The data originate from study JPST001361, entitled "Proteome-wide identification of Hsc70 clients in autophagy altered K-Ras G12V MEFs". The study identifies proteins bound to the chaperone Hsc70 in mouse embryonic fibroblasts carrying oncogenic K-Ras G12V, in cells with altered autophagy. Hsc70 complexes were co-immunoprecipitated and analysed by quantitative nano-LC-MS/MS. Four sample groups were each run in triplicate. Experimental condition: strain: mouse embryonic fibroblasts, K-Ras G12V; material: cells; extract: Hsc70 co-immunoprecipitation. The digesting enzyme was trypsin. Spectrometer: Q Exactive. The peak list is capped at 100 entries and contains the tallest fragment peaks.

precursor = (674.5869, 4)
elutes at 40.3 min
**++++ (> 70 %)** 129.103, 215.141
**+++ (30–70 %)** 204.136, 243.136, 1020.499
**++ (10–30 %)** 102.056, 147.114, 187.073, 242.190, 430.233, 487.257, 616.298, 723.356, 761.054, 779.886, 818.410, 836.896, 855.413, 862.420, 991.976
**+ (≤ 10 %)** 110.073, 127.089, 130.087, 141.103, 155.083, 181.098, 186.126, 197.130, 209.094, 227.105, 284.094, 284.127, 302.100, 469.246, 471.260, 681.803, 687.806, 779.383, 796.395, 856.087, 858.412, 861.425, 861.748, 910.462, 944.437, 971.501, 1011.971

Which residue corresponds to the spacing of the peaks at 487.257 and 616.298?
Subtraction gives 129.041, which matches the residue mass of glutamate (E) (129.043).

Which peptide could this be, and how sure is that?
LEGDLKGPNVDMSRPDIEIEGPEGK
Certainty: 99%
Could also be: none found

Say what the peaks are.
102.06 -> imm(E), 127.09 -> int. GP-CO, 129.10 -> y_1-H2O, 130.09 -> y_1-NH3, 147.11 -> y_1, 155.08 -> int. GP, 186.13 -> y_2-H2O, 187.07 -> int. EG, 204.14 -> y_2, 209.09 -> int. PE-H2O, 215.14 -> a_2, 227.11 -> int. PE, 242.19 -> int. LK, 243.14 -> b_2, 284.13 -> int. EGP, 302.10 -> int. EGD, 430.23 -> y_4, 469.25 -> y_5-H2O, 487.26 -> y_5, 616.30 -> y_6, 723.36 -> y_20+++, 761.05 -> y_21+++, 779.38 -> y_14++, 796.40 -> b_15-H2O++, 818.41 -> y_23+++, 836.90 -> y_15++, 858.41 -> y_8, 861.43 -> y_24+++, 910.46 -> b_17-H2O++, 971.50 -> y_9, 991.98 -> y_18++, 1011.97 -> y_19-NH3++, 1020.50 -> y_19++

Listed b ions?
b2.

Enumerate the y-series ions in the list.
y1, y2, y4, y5, y6, y8, y9, y14, y15, y18, y19, y20, y21, y23 and y24.